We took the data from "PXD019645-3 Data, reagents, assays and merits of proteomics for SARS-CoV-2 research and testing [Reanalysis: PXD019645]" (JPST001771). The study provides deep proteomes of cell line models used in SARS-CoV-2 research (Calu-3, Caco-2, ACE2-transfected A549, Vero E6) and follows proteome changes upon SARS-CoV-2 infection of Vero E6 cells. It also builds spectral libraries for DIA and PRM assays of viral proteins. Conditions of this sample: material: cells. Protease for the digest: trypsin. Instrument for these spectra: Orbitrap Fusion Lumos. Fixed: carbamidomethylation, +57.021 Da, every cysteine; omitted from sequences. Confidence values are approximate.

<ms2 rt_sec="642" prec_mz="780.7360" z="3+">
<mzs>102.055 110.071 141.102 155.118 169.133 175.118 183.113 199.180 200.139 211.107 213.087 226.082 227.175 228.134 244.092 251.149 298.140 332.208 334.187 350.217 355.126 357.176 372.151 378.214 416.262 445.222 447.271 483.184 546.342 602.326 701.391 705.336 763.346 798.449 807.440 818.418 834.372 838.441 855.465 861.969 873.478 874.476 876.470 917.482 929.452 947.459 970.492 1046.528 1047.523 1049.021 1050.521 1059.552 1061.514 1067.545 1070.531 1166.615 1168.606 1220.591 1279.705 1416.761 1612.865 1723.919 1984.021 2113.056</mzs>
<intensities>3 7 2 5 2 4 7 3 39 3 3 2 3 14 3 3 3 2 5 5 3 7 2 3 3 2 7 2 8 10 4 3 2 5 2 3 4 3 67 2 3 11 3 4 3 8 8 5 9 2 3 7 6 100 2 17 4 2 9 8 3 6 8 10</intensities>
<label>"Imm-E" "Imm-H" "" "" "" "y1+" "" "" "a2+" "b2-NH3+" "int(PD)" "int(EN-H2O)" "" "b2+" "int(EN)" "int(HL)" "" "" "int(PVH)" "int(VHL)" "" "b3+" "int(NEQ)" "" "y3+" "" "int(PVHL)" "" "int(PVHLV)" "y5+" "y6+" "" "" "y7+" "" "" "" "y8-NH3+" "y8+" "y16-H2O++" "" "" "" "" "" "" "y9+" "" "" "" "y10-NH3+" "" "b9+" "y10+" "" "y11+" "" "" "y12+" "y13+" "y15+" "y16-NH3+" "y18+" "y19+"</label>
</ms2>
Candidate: NLENEQPVHLVPDGPVGEQIR (confident)
Mods: none
Molecular formula: C101H162N30O34
Matched intensity: 77%
Bonds covered: 14 of 20
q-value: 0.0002
Precursor neutral mass: 2339.186 Da